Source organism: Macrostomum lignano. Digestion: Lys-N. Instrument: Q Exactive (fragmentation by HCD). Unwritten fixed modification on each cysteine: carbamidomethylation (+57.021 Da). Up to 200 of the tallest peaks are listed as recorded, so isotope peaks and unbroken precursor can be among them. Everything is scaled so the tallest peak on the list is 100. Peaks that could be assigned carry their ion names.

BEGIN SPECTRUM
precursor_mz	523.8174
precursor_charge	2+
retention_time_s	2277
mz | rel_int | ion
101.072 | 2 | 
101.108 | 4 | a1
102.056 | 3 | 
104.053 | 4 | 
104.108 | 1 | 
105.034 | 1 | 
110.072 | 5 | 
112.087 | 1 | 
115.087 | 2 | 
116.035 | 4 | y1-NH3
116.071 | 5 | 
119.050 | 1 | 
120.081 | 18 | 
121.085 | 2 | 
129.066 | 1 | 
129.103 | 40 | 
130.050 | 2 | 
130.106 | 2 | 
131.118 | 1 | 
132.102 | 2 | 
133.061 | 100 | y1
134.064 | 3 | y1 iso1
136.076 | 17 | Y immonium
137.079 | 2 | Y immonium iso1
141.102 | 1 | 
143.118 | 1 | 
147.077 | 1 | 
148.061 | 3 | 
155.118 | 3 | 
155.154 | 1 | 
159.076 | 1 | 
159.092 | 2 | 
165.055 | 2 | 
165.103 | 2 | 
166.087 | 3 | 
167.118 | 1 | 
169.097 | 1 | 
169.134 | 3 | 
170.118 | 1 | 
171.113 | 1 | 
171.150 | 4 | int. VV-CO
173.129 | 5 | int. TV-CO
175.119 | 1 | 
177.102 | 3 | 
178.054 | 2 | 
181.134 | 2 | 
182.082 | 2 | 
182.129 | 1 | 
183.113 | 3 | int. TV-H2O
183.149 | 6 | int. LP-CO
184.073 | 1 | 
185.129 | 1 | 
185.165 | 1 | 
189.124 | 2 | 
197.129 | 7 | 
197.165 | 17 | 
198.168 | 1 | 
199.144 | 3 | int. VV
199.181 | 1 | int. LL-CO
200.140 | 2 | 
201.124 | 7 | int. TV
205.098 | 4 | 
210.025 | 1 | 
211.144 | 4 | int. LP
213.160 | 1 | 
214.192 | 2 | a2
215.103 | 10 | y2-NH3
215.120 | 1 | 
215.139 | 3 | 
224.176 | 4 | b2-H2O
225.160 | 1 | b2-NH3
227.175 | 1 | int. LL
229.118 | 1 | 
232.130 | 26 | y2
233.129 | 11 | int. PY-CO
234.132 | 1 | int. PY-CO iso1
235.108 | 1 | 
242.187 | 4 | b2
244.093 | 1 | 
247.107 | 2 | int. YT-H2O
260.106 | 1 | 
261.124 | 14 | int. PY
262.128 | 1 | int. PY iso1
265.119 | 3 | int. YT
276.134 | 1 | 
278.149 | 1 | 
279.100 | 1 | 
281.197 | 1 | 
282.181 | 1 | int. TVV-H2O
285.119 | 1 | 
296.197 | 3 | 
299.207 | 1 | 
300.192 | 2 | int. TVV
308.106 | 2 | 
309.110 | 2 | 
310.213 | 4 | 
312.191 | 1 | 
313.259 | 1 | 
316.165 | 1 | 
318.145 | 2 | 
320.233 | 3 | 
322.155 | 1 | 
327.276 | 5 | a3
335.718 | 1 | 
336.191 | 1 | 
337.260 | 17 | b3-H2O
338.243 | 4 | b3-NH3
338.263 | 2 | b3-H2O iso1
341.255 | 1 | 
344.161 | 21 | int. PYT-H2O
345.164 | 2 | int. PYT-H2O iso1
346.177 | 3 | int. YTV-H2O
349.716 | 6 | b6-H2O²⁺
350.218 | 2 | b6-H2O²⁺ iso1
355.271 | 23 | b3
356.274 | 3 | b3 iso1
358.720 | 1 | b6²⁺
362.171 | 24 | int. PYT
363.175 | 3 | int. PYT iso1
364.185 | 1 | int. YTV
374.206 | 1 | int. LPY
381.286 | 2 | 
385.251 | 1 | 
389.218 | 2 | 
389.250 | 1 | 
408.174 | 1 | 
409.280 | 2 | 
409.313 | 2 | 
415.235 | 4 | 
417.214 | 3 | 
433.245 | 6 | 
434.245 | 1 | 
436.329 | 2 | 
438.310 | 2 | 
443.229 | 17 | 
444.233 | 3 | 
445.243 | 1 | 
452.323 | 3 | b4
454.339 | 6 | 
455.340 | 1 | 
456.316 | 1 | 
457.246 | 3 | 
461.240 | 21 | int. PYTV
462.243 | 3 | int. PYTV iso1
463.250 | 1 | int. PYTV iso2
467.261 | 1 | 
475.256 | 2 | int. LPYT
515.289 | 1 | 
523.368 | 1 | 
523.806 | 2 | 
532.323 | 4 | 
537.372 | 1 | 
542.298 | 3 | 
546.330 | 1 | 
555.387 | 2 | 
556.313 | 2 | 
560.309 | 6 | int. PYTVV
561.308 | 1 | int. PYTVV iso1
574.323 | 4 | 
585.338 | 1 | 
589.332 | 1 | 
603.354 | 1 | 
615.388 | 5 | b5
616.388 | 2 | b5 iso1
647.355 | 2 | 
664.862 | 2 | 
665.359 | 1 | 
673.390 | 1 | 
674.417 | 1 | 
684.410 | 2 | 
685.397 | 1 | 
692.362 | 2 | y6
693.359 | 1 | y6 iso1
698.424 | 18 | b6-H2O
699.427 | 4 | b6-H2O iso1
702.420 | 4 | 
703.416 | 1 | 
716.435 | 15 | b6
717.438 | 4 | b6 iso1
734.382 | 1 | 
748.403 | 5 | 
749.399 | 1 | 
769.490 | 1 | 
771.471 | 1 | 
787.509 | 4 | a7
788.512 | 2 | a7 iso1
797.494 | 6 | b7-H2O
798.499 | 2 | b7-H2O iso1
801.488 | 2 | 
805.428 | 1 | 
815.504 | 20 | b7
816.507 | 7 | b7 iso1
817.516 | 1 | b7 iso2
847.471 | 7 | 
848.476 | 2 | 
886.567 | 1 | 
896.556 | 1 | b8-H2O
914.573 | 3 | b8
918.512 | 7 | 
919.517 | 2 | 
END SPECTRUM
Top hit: KLLPYTVVN
Estimated confidence: almost certain
Modified residues: none | Monoisotopic mass: 1045.6172 Da | Precursor mass error: +2.9 ppm | Intensity explained: 59%